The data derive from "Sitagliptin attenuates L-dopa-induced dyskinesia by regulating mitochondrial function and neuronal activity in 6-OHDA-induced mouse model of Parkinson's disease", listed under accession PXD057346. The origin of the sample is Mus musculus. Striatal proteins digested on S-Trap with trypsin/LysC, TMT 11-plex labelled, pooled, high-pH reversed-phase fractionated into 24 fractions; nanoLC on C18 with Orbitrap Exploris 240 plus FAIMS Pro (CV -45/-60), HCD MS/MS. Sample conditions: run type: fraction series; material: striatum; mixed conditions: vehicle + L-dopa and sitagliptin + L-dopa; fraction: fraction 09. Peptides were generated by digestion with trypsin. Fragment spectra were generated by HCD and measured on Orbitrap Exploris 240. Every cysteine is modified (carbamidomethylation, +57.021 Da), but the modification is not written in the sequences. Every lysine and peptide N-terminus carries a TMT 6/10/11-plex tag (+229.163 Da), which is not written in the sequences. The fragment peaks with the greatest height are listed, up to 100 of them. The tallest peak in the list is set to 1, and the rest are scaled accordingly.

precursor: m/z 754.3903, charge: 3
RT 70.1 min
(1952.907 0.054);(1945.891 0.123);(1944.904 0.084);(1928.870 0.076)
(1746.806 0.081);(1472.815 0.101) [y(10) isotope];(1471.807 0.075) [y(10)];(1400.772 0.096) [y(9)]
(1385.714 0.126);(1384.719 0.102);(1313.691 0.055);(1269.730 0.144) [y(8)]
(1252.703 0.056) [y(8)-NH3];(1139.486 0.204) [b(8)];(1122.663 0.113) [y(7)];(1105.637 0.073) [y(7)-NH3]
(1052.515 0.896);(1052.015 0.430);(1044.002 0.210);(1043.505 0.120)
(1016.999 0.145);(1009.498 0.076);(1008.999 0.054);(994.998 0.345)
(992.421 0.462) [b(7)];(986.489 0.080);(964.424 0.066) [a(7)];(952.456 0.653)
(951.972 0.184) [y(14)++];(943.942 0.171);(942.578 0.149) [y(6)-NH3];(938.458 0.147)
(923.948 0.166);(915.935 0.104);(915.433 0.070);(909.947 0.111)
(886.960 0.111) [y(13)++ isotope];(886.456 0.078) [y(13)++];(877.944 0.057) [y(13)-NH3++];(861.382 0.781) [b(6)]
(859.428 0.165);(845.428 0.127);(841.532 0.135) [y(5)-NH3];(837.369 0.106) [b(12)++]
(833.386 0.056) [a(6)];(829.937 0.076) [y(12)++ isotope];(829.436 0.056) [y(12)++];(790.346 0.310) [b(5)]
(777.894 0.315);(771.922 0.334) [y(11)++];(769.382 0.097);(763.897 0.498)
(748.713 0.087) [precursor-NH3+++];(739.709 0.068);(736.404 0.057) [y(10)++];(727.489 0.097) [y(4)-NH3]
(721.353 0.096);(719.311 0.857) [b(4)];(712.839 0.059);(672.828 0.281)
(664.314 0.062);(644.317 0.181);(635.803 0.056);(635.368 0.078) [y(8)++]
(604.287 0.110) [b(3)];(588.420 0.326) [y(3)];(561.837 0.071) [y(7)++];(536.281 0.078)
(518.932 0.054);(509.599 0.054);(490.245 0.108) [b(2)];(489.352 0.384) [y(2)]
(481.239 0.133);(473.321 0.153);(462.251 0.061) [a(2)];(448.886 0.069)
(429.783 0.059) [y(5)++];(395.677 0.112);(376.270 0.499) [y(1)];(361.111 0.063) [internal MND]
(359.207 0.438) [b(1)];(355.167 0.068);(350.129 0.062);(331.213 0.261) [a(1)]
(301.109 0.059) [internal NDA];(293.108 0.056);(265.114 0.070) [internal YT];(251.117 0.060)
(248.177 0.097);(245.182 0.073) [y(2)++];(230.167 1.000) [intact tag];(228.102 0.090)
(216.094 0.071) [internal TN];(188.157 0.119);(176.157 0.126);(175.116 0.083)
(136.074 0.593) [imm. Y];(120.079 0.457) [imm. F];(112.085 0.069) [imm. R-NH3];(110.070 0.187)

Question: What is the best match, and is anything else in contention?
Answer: EMNDAAMFYTNRVLK
How sure: 99%

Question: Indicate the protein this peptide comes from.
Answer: Adenylyl cyclase-associated protein 1 (Cap1, P40124), residues 155 to 169.

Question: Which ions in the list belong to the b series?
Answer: b1, b2, b3, b4, b5, b6, b7, b8 and b12.

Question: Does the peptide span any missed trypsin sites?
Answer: 1 left uncut: after R12.